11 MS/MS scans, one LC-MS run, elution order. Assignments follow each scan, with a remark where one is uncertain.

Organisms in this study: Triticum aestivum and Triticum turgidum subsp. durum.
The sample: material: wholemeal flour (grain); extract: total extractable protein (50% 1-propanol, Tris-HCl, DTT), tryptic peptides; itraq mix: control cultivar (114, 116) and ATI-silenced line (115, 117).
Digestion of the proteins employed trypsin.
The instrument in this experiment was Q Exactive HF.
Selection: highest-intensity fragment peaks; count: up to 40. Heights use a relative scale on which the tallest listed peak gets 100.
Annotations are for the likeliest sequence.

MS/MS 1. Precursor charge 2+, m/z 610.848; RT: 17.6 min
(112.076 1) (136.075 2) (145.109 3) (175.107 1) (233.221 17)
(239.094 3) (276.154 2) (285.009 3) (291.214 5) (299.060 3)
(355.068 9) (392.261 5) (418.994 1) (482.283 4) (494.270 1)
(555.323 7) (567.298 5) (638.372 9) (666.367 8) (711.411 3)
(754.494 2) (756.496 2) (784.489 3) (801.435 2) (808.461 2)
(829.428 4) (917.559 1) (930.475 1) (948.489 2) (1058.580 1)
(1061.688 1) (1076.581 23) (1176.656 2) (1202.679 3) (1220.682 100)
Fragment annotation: 291.214 [y1] | 711.411 [y5] | 567.298 [b4] | 930.475 [b7] | 482.283 [a3] | 1220.682 [prec] | 136.075 [immonium Y] | 145.109 [cleaved tag]
Match: [iTRAQ4plex]-EVHGYSIK[iTRAQ4plex] (0.45)

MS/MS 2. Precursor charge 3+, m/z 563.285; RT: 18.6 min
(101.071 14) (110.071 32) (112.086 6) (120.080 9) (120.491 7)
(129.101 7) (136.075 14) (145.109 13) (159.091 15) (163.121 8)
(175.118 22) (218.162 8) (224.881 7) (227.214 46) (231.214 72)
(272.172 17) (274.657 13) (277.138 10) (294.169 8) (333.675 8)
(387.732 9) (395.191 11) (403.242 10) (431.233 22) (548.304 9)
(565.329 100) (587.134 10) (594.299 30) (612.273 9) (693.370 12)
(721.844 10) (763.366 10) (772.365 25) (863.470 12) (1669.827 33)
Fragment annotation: 175.118 [y1] | 272.172 [y2] | 565.329 [y4] | 721.844 [y11++] | 431.233 [b3] | 594.299 [b4] | 693.370 [b5] | 548.304 [y4-NH3] | 274.657 [y4-NH3++] | 218.162 [a1] | 403.242 [a3] | 294.169 [internal-HR] | 101.071 [immonium Q] | 110.071 [immonium H] | 112.086 [immonium R-NH3] | 136.075 [immonium Y] | 159.091 [immonium W] | 145.109 [cleaved tag]
Match: [iTRAQ4plex]-TGQYVWEDHRPR (0.95)
Modified residues: an iTRAQ 4-plex tag on the N-terminus | Calculated mass: 1686.8348 Da | Explained intensity: 55%

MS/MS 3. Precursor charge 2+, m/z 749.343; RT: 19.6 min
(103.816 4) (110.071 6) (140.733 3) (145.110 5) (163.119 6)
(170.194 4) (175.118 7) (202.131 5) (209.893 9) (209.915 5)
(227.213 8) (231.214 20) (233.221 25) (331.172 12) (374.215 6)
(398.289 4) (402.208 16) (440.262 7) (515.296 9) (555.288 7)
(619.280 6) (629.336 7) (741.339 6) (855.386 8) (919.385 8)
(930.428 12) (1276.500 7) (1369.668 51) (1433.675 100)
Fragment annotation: 175.118 [y1] | 202.131 [b1] | 331.172 [b2] | 402.208 [b3] | 515.296 [b4] | 629.336 [b5] | 930.428 [b8] | 374.215 [a3] | 145.110 [cleaved tag]
Match: [iTRAQ4plex]-GEALNADDVM[Oxidation]M[Oxidation]R (0.95)
Modified residues: an iTRAQ 4-plex tag on the N-terminus, oxidation on M10 and oxidation on M11 | Calculated mass: 1496.6721 Da | Explained intensity: 21%

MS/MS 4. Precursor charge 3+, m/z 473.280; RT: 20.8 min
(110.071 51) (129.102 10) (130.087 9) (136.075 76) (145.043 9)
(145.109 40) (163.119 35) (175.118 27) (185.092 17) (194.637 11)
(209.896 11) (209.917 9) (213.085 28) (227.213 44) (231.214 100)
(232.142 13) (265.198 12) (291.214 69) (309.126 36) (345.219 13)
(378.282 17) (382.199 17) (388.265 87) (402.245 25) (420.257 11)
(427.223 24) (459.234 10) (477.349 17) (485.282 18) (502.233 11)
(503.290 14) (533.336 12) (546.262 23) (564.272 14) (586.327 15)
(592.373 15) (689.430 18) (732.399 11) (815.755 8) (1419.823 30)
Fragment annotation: 291.214 [y1] | 388.265 [y2] | 194.637 [y2++] | 232.142 [b1] | 402.245 [b3] | 503.290 [b4] | 732.399 [b7] | 485.282 [b4-H2O] | 586.327 [b5-H2O] | 145.109 [cleaved tag]
Match: [iTRAQ4plex]-SAVTTAGGQLPK[iTRAQ4plex] (0.90)
Modified residues: an iTRAQ 4-plex tag on the N-terminus and an iTRAQ 4-plex tag on K12 | Calculated mass: 1416.8180 Da | Explained intensity: 30%

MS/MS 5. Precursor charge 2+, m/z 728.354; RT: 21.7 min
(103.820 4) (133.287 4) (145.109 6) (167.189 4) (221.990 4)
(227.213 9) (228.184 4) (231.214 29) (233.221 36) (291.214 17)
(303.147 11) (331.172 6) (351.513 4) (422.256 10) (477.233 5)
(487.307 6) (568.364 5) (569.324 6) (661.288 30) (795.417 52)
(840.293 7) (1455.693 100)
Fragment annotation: 291.214 [y1] | 422.256 [y2] | 569.324 [y3] | 795.417 [y5] | 331.172 [b2] | 661.288 [b5] | 1455.693 [prec] | 145.109 [cleaved tag]
Match: [iTRAQ4plex]-GEQSDPEFMK[iTRAQ4plex] (0.90)
Modified residues: an iTRAQ 4-plex tag on the N-terminus and an iTRAQ 4-plex tag on K10 | Calculated mass: 1454.6955 Da | Explained intensity: 63%

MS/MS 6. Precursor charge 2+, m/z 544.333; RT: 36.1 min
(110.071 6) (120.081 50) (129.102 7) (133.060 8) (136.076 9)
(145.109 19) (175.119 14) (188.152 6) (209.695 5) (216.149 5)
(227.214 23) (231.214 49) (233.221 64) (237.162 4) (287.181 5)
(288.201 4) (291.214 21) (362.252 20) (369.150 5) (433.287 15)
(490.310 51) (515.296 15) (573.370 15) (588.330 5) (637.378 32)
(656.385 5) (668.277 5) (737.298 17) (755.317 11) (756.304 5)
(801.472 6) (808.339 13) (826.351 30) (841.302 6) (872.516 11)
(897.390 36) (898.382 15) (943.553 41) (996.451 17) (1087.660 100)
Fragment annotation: 175.119 [y1] | 288.201 [y2] | 573.370 [y5] | 801.472 [y7] | 872.516 [y8] | 216.149 [b1] | 287.181 [b2] | 515.296 [b4] | 188.152 [a1] | 1087.660 [prec] | 145.109 [cleaved tag]
Match: [iTRAQ4plex]-AALDIATIR (0.70)
Apparently also in the isolation window: [iTRAQ4plex]-FDM[Oxidation]GGSAAVFGAAK[iTRAQ4plex], 3+, precursor 544.95. Ions: 291.214 [y1] | 362.252 [y2] | 433.287 [y3] | 490.310 [y4] | 637.378 [y5] | 668.277 [b5] | 755.317 [b6] | 826.351 [b7] | 897.390 [b8] | 996.451 [b9]

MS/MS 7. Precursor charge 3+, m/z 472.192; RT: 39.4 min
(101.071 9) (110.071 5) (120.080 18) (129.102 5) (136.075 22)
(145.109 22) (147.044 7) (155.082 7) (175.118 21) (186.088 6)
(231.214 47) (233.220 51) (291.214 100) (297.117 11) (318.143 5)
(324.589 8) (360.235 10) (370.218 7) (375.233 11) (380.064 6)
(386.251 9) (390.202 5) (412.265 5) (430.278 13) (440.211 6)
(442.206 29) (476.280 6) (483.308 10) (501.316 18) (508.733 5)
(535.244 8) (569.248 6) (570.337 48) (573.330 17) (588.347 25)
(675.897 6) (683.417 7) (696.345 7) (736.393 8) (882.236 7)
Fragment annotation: -
Match: not identified

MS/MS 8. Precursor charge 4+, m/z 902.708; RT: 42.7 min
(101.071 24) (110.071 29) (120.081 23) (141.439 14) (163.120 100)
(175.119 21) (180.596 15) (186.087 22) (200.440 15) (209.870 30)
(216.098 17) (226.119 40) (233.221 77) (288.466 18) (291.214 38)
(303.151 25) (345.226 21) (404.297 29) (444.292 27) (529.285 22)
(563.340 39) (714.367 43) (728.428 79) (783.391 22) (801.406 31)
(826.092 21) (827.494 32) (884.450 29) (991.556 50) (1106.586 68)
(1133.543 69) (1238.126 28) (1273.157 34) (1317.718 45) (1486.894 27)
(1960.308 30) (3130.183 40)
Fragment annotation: 175.119 [y1] | 728.428 [y6] | 827.494 [y7] | 1317.718 [y11] | 1238.126 [y21++] | 529.285 [b3] | 714.367 [b5] | 801.406 [b6] | 1133.543 [b9] | 783.391 [b6-H2O] | 101.071 [immonium Q] | 110.071 [immonium H] | 120.081 [immonium F]
Match: [iTRAQ4plex]-QQQGQSFGQPQQQVQSFSQPQHQVPIEITR (0.90)
Modified residues: an iTRAQ 4-plex tag on the N-terminus | Calculated mass: 3606.8049 Da | Explained intensity: 36%

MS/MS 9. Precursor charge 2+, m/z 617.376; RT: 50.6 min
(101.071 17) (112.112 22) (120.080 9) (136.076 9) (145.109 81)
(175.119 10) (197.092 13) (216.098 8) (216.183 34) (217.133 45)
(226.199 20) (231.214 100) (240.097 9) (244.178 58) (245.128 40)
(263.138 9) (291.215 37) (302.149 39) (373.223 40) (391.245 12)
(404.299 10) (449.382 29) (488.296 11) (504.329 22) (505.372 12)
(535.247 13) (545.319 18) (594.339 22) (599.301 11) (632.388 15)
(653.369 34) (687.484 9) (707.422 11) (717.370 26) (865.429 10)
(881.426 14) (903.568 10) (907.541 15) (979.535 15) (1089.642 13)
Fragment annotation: 291.215 [y1] | 404.299 [y2] | 687.484 [y5] | 903.568 [y7] | 717.370 [b5] | 145.109 [cleaved tag]
Match: [iTRAQ4plex]-WTDGLILK[iTRAQ4plex] (0.85)
Modified residues: an iTRAQ 4-plex tag on the N-terminus and an iTRAQ 4-plex tag on K8 | Calculated mass: 1232.7372 Da | Explained intensity: 19%

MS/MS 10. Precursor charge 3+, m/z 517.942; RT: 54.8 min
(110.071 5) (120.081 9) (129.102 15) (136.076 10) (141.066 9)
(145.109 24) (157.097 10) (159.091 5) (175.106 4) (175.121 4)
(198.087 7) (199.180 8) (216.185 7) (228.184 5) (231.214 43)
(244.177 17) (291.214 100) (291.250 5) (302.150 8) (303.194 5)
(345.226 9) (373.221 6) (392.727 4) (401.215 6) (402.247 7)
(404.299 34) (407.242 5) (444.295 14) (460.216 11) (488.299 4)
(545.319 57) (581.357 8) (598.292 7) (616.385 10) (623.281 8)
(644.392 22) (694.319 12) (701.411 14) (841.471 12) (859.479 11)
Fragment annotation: 175.121 [y1] | 345.226 [y3] | 402.247 [y4] | 616.385 [y6] | 373.221 [y7++] | 460.216 [b3] | 623.281 [b4] | 694.319 [b5] | 841.471 [y8-NH3] | 136.076 [immonium Y] | 145.109 [cleaved tag]
Match: [iTRAQ4plex]-EADYALETIGGLR (0.90)
Modified residues: an iTRAQ 4-plex tag on the N-terminus | Calculated mass: 1550.8062 Da | Explained intensity: 20%

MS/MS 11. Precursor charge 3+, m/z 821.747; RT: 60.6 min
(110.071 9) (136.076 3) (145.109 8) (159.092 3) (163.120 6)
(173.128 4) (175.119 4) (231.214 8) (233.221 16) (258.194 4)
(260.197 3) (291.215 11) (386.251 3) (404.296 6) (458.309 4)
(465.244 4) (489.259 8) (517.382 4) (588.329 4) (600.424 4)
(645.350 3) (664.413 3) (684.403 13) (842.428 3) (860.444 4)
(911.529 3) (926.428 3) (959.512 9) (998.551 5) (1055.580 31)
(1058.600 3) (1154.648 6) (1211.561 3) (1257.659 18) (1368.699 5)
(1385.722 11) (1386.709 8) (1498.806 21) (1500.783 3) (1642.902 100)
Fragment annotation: -
Match: no peptide assigned